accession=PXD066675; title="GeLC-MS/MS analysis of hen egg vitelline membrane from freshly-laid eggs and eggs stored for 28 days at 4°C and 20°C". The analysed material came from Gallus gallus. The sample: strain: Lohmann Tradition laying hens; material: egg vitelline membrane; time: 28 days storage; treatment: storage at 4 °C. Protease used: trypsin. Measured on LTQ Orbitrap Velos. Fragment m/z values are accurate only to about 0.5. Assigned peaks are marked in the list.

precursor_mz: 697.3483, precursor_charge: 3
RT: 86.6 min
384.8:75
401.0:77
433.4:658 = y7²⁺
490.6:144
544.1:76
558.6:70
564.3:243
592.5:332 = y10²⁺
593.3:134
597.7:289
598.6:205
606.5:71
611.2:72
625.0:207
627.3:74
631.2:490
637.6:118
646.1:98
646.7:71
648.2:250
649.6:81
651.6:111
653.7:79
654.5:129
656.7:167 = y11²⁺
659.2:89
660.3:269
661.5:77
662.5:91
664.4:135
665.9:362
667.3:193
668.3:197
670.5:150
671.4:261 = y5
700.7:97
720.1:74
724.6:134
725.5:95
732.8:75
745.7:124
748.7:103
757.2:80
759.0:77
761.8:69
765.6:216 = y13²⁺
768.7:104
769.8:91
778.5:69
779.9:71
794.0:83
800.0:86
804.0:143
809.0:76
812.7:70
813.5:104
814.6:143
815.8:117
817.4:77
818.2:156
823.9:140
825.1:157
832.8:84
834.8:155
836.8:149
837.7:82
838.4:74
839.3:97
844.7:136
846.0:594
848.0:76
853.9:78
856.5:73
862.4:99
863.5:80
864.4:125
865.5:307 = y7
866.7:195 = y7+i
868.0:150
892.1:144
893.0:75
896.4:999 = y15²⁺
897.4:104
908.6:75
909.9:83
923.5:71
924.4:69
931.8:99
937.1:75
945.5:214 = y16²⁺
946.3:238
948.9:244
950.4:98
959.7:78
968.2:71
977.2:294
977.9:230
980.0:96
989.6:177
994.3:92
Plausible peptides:
#1 LSVTC(cam)M(ox)AQGFNPPHLFVR - near certain
Mods: carbamidomethylation on C5 and oxidation on M6; Calculated mass: 2089.0237 Da; Share of listed intensity explained: 22%; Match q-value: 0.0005; Order taken from the database: L1-S2, T4-C5, M6-A7, G9-N11, H14-R18